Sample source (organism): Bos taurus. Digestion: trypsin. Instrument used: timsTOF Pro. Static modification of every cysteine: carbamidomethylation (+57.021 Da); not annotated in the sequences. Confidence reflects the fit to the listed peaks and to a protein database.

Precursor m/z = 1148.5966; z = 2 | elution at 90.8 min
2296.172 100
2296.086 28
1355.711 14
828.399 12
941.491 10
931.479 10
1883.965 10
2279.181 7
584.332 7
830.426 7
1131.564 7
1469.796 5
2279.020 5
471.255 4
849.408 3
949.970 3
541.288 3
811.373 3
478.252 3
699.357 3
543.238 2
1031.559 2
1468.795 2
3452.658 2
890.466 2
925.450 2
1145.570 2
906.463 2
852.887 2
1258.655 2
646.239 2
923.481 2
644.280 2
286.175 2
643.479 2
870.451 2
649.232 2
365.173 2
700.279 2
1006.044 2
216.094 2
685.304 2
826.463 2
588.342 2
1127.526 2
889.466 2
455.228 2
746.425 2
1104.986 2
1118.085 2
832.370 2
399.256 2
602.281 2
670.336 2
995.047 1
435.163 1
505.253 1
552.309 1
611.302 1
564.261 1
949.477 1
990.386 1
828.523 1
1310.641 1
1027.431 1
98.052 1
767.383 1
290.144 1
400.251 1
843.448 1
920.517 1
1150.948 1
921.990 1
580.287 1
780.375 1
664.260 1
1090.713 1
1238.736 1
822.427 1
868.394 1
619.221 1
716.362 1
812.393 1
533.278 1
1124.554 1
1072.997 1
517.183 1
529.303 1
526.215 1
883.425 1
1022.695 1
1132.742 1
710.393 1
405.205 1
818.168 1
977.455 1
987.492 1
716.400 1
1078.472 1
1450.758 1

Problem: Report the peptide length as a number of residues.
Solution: Length: 22 residues.

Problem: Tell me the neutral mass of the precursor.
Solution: From (m/z − 1.00728) × 2 we get 2295.179 Da.

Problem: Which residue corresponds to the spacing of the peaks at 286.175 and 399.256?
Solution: They sit 113.081 apart, and that matches leucine or isoleucine (L/I) (residue mass 113.084).

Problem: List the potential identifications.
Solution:
1. TALINADELPIDVTGGEALLDR: almost certain, 99%

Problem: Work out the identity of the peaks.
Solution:
y2: 290.144
y6: 716.400
y8: 830.426
y9: 931.479
y11: 1145.570
y12: 1258.655
y13: 1355.711
y14: 1468.795
y18++: 949.477
b3: 286.175
b4: 399.256
b6: 584.332
b7: 699.357
b8: 828.399
b9: 941.491
y14-H2O: 1450.758
b8-NH3: 811.373
b9-H2O: 923.481
y18++ 13C: 949.970
Likely interfering peptide: SQDGESFLYFAYGSNLLTER/2 at m/z 1149.03, with y3 405.205, b5 517.183, y8 889.466, b9 1027.431